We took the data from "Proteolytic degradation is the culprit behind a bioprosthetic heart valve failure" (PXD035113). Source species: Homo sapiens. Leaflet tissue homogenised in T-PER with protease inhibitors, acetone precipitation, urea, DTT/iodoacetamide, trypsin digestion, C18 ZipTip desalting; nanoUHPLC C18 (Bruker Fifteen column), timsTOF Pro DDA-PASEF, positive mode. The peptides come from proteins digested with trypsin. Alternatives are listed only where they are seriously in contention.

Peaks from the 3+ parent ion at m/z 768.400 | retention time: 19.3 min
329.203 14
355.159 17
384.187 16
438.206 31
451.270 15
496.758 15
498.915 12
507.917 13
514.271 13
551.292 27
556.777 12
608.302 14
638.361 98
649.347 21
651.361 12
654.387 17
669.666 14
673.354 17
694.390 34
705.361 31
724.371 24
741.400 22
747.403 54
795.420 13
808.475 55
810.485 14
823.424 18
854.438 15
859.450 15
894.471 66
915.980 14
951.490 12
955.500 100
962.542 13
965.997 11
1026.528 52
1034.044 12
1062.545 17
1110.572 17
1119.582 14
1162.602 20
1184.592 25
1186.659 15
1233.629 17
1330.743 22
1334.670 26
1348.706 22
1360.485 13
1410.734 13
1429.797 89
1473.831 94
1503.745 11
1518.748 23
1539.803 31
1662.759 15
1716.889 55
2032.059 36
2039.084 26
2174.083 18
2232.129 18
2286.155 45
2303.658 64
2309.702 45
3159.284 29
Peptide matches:
* AEATTLHVAPQGTAM(ox)AVSTFRK, 99%
Modifications: oxidation on M15 | Molecular formula: C99H163N29O32S | Calculated mass: 2302.1740 Da | Explained intensity: 40% | Bonds covered: 12 of 21 | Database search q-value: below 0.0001 | Protein: Complement component C8 gamma chain (C8G, P07360) | Location: 70-91
Assignments:
  355.159 b4-H2O
  384.187 int. PQGT
  551.292 b11-H2O++
  638.361 y5
  705.361 y13++
  724.371 b7
  808.475 y7
  823.424 b8
  894.471 b9
  955.500 y8
  962.542 y9-CH4SO
  965.997 y18++
  1026.528 y9
  1110.572 y10-NH3
  1119.582 b11
  1184.592 y11
  1348.706 b14
  1716.889 y16
  2032.059 y19
  2232.129 y21